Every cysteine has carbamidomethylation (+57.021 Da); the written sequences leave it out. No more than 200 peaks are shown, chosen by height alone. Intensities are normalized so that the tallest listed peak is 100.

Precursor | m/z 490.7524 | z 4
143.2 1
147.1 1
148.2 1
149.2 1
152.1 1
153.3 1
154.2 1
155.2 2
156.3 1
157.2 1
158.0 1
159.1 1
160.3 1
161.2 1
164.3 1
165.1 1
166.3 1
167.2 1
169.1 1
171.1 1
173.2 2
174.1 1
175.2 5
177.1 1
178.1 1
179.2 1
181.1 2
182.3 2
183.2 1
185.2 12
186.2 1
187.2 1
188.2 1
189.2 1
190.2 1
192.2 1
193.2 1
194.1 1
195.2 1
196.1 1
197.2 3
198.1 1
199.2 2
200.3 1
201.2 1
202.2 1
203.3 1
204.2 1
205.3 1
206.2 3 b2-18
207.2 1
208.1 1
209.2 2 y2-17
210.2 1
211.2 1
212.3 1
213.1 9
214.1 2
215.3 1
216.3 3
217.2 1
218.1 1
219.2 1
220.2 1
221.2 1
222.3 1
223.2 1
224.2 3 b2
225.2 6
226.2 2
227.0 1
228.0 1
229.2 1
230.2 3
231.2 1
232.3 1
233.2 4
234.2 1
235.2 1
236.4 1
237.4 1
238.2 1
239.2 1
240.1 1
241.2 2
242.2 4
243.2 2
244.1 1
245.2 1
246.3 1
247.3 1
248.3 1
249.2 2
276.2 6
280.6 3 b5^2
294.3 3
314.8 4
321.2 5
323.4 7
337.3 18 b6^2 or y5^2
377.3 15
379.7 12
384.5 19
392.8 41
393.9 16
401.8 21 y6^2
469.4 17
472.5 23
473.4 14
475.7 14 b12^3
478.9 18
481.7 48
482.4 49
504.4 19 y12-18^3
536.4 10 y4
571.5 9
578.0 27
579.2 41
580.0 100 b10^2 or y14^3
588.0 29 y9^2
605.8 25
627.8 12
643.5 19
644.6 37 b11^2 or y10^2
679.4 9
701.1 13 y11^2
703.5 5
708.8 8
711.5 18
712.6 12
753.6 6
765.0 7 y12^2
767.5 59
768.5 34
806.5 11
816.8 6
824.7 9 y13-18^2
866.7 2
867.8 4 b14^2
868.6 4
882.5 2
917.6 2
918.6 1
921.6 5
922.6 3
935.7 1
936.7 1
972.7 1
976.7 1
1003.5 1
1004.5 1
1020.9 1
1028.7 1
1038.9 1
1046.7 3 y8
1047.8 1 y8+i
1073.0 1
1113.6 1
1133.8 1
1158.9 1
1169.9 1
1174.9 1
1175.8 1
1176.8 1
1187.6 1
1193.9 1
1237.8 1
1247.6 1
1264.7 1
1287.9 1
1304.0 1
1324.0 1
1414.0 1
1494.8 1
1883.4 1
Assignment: SK[Label:13C(6)15N(2)]AHQLIQEDEHYFAK[Label:13C(6)15N(2)]
Confidence in the match: secure
Other candidates: n/a
Mods: a heavy SILAC label on K2 and a heavy SILAC label on K16 | Formula: C75[13C]12H130N20[15N]4O27 | Theoretical neutral mass: 1958.9821 Da | Mass error: -0.8 ppm | Source protein: (S)-3-amino-2-methylpropionate transaminase (NWMN_2501, A0A0H3KF96) | Position in protein: 14-29 | Observed mass: 1958.980 Da

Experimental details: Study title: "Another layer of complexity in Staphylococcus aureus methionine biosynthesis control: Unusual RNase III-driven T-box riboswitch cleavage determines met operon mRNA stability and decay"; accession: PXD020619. The sample was obtained from Staphylococcus aureus subsp. aureus str. Newman. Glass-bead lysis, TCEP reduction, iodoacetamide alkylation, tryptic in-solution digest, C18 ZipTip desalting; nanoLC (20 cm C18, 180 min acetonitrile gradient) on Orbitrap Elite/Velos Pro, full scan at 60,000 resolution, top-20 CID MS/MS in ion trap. Conditions of this sample: strain: Newman; material: cells; medium: chemically defined medium without methionine; treatment: methionine addition after methionine deprivation; dose: 10 mM methionine. Digestion: trypsin. Fragment tolerance: 0.5 m/z.